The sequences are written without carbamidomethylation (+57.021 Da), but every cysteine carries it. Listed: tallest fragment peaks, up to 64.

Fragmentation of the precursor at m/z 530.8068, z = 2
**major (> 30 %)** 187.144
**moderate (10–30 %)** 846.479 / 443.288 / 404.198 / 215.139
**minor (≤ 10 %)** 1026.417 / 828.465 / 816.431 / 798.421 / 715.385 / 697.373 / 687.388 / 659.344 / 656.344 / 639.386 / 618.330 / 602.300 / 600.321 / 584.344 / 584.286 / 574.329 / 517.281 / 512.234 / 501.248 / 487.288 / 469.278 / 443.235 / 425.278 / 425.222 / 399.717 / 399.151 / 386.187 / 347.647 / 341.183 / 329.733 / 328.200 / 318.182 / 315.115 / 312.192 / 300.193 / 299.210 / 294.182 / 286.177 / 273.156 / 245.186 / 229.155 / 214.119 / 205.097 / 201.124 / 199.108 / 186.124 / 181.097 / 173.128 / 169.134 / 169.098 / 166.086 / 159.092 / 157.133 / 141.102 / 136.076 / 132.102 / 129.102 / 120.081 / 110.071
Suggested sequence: TISGKMPTIL (high)
Chemical formula: C47H85N11O14S | Cleavages seen: 6 of 9 | Observed mass: 1059.599 Da
Peak identities: y1 132.102, int. IS-CO 173.128, int. PT-H2O 181.097, int. GK 186.124, a2 187.144, int. PT 199.108, int. IS 201.124, b2 215.139, y2 245.186, int. SGK 273.156, int. PTI-H2O 294.182, int. PTI 312.192, b4-H2O 341.183, b8-H2O^2 399.717, int. SGKM 404.198, y4-H2O 425.278, int. MPTI 443.235, y4 443.288, b5-H2O 469.278, b5 487.288, y5 574.329, b6-H2O 600.321, b6 618.330, a7 687.388, b7-H2O 697.373, b7 715.385, b8-H2O 798.421, b8 816.431, y8-H2O 828.465, y8 846.479

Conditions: This one is from Caenorhabditis elegans. Conditions of this sample: strain: syp-4::ha(ie29); gfp::cosa-1(meIs8); genotype: HA-tagged SYP-4, GFP-tagged COSA-1; material: meiotic nuclei from germline; time: young adult (48 hours after L1); medium: peptone-enriched nematode growth medium with E. coli OP50; treatment: bait: anti-HA antibody (SYP-4::HA); extract: anti-HA immunoprecipitation, in-gel digestion. The digest was prepared with chymotrypsin.